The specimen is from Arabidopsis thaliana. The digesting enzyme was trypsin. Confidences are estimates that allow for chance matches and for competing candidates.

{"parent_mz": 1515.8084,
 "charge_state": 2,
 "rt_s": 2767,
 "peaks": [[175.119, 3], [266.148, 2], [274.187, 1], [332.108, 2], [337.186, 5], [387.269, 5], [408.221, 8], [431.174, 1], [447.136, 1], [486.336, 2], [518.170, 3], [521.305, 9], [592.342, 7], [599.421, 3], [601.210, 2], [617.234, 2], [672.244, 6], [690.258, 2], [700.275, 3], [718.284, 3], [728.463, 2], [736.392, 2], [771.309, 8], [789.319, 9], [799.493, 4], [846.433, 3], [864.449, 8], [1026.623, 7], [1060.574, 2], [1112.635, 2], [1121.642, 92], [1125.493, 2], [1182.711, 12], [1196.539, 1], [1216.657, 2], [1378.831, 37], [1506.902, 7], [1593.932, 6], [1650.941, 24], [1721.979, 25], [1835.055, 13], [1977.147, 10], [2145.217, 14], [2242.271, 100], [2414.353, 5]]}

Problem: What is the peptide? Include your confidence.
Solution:
* ADSDEVTAPPAAAIAGSQPVGVNIAELVLVR	99%

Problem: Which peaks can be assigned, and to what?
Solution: 2242.271 = y23, 1121.642 = y23++, 1378.831 = y13, 1721.979 = y17, 1650.941 = y16, 2145.217 = y22, 1835.055 = y18, 1182.711 = y11, 1977.147 = y20, 521.305 = PPAAAI internal, 789.319 = b8, 771.309 = b8-H2O, 408.221 = PPAAA internal, 1506.902 = y14, 1026.623 = y9, 1593.932 = y15, 2414.353 = y25, 337.186 = APPA internal, 387.269 = y3, 799.493 = y7, 718.284 = b7, 175.119 = y1, 599.421 = y5, 700.275 = b7-H2O, 518.170 = b5, 266.148 = APP internal, 1112.635 = y23-H2O++, 728.463 = y6, 486.336 = y4, 1125.493 = b12, 617.234 = b6, 332.108 = SDE internal, 1196.539 = b13, 447.136 = DSDE internal, 431.174 = SDEV internal, 274.187 = y2

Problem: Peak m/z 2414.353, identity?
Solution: The ion y25 gives the peak at m/z 2414.353; it corresponds to the last 25 residues (TAPPAAAIAGSQPVGVNIAELVLVR), charge 1+.